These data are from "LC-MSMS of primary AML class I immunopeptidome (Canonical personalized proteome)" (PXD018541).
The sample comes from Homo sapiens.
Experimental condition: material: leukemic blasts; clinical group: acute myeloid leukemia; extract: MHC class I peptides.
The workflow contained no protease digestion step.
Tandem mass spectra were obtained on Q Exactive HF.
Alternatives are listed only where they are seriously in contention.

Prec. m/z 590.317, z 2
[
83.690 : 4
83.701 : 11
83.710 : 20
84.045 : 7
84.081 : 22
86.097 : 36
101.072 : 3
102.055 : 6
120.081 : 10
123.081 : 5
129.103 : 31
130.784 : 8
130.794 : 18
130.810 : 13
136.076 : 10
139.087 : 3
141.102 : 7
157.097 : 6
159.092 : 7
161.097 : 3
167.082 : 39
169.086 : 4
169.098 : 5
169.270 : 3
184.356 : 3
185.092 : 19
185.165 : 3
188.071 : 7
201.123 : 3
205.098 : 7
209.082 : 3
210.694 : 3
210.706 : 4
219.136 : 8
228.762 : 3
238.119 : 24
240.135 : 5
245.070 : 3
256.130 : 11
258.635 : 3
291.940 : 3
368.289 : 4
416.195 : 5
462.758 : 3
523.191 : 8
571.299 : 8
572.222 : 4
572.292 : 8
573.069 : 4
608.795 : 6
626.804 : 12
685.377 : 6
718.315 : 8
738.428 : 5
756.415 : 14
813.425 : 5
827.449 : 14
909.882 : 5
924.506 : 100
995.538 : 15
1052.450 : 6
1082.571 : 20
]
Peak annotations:
y_1: 205.098
y_3: 416.195
y_4: 572.292
y_5: 685.377
y_6: 756.415
y_7: 827.449
y_8: 924.506
y_8++: 462.758
y_9: 995.538
y_10: 1082.571
b_2: 185.092
b_3: 256.130
b_2-H2O: 167.082
b_3-H2O: 238.119
a_2: 157.097
internal AP-CO: 141.102
internal AP: 169.098
internal APA: 240.135
imm. L/I: 86.097
imm. W: 159.092
Top hit: PSAPAALRPNW (0.99)
Taxon: Homo sapiens